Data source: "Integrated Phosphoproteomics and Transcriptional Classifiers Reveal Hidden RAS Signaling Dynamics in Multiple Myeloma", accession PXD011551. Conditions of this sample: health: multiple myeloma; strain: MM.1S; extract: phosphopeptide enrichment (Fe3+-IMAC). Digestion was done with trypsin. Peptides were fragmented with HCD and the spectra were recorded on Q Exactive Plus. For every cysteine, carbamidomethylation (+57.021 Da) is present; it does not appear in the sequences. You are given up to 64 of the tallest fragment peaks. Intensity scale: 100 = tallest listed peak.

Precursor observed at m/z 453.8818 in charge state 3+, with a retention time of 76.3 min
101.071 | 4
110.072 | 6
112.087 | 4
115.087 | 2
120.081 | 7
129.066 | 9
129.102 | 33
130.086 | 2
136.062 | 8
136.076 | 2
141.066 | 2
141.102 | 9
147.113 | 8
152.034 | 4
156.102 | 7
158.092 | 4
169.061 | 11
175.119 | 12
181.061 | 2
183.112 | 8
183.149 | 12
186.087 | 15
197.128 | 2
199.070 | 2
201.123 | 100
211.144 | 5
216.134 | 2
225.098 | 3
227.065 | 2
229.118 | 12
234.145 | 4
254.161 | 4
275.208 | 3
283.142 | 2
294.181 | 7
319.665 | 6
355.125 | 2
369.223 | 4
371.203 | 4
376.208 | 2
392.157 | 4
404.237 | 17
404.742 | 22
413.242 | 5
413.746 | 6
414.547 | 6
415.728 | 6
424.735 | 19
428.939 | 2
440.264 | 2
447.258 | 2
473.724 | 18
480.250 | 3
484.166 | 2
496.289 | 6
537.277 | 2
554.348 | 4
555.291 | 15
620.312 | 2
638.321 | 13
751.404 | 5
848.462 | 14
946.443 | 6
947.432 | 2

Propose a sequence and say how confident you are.
DIGQPIT[Phospho]PSHSK
Estimated confidence: very strong, 99%
Lower-ranked matches: none close

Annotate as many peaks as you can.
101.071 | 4 immonium Q
110.072 | 6 immonium H
112.087 | 4 ?
115.087 | 2 ?
120.081 | 7 ?
129.066 | 9 ?
129.102 | 33 y1-H2O
130.086 | 2 y1-NH3
136.062 | 8 ?
136.076 | 2 ?
141.066 | 2 ?
141.102 | 9 ?
147.113 | 8 y1
152.034 | 4 ?
156.102 | 7 ?
158.092 | 4 internal-GQ-CO
169.061 | 11 ?
175.119 | 12 ?
181.061 | 2 ?
183.112 | 8 ?
183.149 | 12 internal-PI-CO
186.087 | 15 internal-GQ
197.128 | 2 ?
199.070 | 2 ?
201.123 | 100 a2
211.144 | 5 internal-PI
216.134 | 2 y2-H2O
225.098 | 3 internal-SH
227.065 | 2 ?
229.118 | 12 b2
234.145 | 4 y2
254.161 | 4 ?
275.208 | 3 ?
283.142 | 2 internal-GQP
294.181 | 7 ?
319.665 | 6 y6-H3PO4++
355.125 | 2 ?
369.223 | 4 ?
371.203 | 4 y3
376.208 | 2 y7-H3PO4++
392.157 | 4 internal-PIT[Phospho]
404.237 | 17 ?
404.742 | 22 ?
413.242 | 5 ?
413.746 | 6 ?
414.547 | 6 ?
415.728 | 6 ?
424.735 | 19 y8-H3PO4++
428.939 | 2 ?
440.264 | 2 ?
447.258 | 2 ?
473.724 | 18 y8++
480.250 | 3 ?
484.166 | 2 ?
496.289 | 6 ?
537.277 | 2 y5-H2O
554.348 | 4 ?
555.291 | 15 y5
620.312 | 2 ?
638.321 | 13 y6-H3PO4
751.404 | 5 y7-H3PO4
848.462 | 14 y8-H3PO4
946.443 | 6 y8
947.432 | 2 ?

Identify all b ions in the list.
b2.

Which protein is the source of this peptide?
Z-DNA-binding protein 1 (ZBP1, Q9H171), residues 380 to 391.

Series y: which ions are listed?
y1, y2, y3, y5 and y8.